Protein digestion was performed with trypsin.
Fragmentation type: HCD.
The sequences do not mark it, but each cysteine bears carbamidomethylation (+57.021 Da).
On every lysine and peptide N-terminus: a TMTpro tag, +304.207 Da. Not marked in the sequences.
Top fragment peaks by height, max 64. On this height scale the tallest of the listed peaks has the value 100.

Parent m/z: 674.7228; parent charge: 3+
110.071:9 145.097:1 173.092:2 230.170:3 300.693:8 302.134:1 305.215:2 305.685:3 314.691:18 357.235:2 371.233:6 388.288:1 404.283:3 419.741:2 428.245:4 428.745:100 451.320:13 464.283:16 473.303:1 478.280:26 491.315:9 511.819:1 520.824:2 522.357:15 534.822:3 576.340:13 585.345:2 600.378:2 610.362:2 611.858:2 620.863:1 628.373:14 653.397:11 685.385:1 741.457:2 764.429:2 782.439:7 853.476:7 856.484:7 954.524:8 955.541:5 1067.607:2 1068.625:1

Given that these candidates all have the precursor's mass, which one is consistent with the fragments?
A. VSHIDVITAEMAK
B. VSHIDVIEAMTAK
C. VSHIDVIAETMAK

Final answer: A, VSHIDVITAEMAK.

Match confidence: 99%
Explained peaks: [(110.071, "imm H"), (145.097, "int. TA-CO"), (173.092, "int. TA"), (302.134, "int. TAE"), (305.215, "whole tag"), (305.685, "b3-H2O++"), (314.691, "b3++"), (371.233, "b4++"), (404.283, "b1"), (419.741, "b5-H2O++"), (428.745, "b5++"), (451.320, "y1"), (473.303, "b2-H2O"), (478.280, "b6++"), (491.315, "b2"), (522.357, "y2"), (534.822, "b7++"), (576.340, "b8-H2O++"), (585.345, "b8++"), (600.378, "a3"), (610.362, "b3-H2O"), (611.858, "b9-H2O++"), (620.863, "b9++"), (628.373, "b3"), (653.397, "y3"), (685.385, "b10++"), (741.457, "b4"), (764.429, "y4-H2O"), (782.439, "y4"), (853.476, "y5"), (856.484, "b5"), (954.524, "y6"), (1067.607, "y7")]